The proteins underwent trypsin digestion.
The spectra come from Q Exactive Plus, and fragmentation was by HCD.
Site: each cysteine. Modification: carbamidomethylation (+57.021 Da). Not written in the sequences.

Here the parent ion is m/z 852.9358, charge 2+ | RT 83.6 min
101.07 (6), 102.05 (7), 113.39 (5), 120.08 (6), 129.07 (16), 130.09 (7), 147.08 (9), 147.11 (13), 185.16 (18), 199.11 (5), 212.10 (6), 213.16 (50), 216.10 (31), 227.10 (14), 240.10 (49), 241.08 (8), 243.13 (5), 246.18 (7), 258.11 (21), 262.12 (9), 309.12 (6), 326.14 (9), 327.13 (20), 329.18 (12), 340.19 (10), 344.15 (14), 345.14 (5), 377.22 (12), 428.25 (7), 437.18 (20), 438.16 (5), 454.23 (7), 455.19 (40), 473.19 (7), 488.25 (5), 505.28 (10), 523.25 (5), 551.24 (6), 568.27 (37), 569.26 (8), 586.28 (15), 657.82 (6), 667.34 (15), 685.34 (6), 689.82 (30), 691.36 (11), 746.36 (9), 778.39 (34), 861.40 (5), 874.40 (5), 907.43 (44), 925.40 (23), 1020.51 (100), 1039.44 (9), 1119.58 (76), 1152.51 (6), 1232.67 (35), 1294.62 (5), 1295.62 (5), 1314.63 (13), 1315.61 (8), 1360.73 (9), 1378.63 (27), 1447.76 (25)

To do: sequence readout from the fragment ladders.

Precursor neutral mass is 1703.857 Da (m/z 852.9358, charge state 2+).

y ladder, read from the C-terminal end, beginning with water plus a proton (19.018):
y1 147.11: +128.09 = K
y2 246.18: +99.07 = V
y3 377.22: +131.04 = M
y4 505.28: +128.06 = Q
y5 691.36: +186.08 = W
y6 778.39: +87.03 = S
y7 907.43: +129.04 = E
y8 1020.51: +113.08 = L/I
y9 1119.58: +99.07 = V
y10 1232.67: +113.09 = L/I
y11 1360.73: +128.06 = Q
y12 1447.76: +87.03 = S
What is left from the last y ion to MH+: 257.10 = a gap that may be A + W, or E + Q (this step gives no order)

b series, N-terminal residue first, counted from a proton (1.007):
b2 258.11: +257.10 = a gap that may be A + W, or C(+57.02) + P, or E + Q (this step gives no order)
b3 345.14: +87.03 = S
b4 473.19: +128.05 = Q
b5 586.28: +113.09 = L/I
b6 685.34: +99.06 = V

Partial sequence: <257.10>SQLVLESWQMVK. Each L may be isoleucine.

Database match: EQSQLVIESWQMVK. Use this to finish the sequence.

EQ weighs 257.101, for the gap of 257.10.
The peptide's calculated mass is 1703.855 Da.

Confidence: 0.99
Fragment assignments: 1020.51 (y8) | 1119.58 (y9) | 213.16 (int(LV)) | 240.10 (b2-H2O) | 907.43 (y7) | 455.19 (b4-H2O) | 568.27 (b5-H2O) | 1232.67 (y10) | 778.39 (y6) | 216.10 (int(QS)) | 1447.76 (y12) | 258.11 (b2) | 327.13 (b3-H2O) | 185.16 (int(LV-CO)) | 586.28 (b5) | 667.34 (b6-H2O) | 344.15 (int(QSQ)) | 147.11 (y1) | 377.22 (y3) | 329.18 (int(SQL)) | 691.36 (y5) | 505.28 (y4) | 326.14 (int(QSQ-H2O)) | 1360.73 (y11) | 569.26 (b5-NH3) | 241.08 (b2-NH3) | 102.05 (a1) | 473.19 (b4) | 130.09 (y1-NH3) | 428.25 (int(SQLV)) | 246.18 (y2) | 685.34 (b6) | 101.07 (imm. Q) | 488.25 (y4-NH3) | 345.14 (b3) | 243.13 (int(IE))